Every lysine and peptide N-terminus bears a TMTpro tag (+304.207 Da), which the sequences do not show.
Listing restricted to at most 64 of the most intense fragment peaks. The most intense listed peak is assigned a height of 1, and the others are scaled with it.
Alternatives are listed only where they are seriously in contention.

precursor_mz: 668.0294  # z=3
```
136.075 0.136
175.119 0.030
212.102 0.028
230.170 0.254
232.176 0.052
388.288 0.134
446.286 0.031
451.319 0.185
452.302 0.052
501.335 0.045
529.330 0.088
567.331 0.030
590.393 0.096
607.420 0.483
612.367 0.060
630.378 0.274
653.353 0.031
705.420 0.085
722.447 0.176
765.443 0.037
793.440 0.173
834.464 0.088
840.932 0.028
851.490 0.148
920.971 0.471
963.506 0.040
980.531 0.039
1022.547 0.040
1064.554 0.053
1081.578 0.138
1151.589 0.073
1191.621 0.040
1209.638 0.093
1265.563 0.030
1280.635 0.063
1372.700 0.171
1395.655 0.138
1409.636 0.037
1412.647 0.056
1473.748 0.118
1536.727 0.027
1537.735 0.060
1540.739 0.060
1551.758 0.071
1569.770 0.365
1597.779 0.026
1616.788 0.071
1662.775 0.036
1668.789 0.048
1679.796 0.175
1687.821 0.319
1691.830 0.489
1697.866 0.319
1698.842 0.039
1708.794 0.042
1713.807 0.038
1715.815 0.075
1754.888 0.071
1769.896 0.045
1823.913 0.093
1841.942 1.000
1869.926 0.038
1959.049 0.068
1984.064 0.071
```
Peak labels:
451.319  y(1) +K
607.420  y(2) +R
722.447  y(3) +D
851.490  y(4) +E
980.531  y(5) +E
1081.578  y(6) +T
1209.638  y(7) +Q
1372.700  y(8) +Y
1473.748  y(9) +T
529.330  b(2) +E(-h2o)L
630.378  b(3) +T
793.440  b(4) +Y
1022.547  b(6) +QT
1151.589  b(7) +E
1280.635  b(8) +E
1395.655  b(9) +D
1551.758  b(10) +R
590.393  y(2)-NH3
705.420  y(3)-NH3
834.464  y(4)-NH3
963.506  y(5)-NH3
1064.554  y(6)-NH3
1191.621  y(7)-H2O
612.367  b(3)-H2O
501.335  a(2)
765.443  a(4)
136.075  imm(Y)
ID: E(-h2o)LTYQTEEDRK
How sure: 0.85
Modified residues: dehydration on E1 | Error: -0.0 ppm | Residues whose order the peaks leave open: E1-L2

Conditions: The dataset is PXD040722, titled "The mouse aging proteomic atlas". Species: Mus musculus. Sample conditions: strain: C57BL/6J; genotype: wild type; mixed in run: ages 6, 15, 24 and 30 months. Proteins were proteolysed with trypsin. Mass spectrometer: Orbitrap Fusion Lumos.